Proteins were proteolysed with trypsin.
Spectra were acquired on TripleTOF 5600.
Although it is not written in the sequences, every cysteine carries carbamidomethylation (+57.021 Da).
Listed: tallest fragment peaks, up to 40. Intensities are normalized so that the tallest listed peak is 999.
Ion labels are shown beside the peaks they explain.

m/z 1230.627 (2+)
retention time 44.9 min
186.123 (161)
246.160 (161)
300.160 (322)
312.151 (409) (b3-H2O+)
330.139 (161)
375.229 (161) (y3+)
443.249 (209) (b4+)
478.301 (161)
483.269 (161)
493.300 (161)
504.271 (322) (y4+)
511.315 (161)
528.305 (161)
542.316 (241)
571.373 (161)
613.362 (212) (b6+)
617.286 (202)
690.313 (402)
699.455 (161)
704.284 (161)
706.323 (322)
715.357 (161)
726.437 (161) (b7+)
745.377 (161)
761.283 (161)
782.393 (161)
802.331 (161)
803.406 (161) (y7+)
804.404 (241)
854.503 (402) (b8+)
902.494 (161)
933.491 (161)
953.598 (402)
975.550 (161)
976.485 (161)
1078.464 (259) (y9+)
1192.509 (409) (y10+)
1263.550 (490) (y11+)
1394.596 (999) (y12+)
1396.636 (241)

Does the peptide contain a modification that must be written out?
None.

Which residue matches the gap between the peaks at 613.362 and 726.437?
They sit 113.075 apart, and that matches leucine or isoleucine (L/I) (residue mass 113.084).

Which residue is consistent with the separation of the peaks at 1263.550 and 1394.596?
The difference is 131.046, which corresponds to methionine (M), residue mass 131.040.

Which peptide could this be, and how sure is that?
LSELLGLQVIMANDCIGEEVEK, probability 99%

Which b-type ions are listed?
b4, b6, b7 and b8.

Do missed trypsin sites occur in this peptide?
None were missed.